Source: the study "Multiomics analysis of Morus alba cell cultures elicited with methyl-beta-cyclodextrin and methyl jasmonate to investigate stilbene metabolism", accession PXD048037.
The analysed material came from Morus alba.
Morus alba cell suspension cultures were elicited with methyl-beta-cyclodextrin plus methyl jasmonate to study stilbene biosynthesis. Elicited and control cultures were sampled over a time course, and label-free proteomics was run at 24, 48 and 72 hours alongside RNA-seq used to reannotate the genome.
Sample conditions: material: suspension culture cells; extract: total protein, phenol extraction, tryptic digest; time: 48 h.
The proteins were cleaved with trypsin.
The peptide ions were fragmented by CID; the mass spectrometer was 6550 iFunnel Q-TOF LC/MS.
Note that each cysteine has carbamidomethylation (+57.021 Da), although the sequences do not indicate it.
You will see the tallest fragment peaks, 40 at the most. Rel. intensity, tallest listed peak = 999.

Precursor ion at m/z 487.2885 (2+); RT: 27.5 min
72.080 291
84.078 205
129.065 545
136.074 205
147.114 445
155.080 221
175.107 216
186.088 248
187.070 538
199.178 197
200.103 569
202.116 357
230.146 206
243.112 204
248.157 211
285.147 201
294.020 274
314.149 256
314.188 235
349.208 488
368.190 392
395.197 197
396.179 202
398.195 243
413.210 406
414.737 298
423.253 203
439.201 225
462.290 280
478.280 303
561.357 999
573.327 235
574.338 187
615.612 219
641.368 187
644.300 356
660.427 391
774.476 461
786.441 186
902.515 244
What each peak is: 147.11 y1; 248.16 y2; 349.21 y3; 462.29 y4; 561.36 y5; 660.43 y6; 774.48 y7; 423.25 y8 2+; 902.52 y9; 129.07 b2; 200.10 b3; 314.15 b4; 413.21 b5; 230.15 y2-H2O; 395.20 b5-H2O; 478.28 precursor-H2O 2+; 186.09 int AN; 72.08 Imm-V
Interpretation: AGANVVLTTK [99%]
Calculated monoisotopic mass: 972.5604 Da
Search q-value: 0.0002
Order taken from the database: none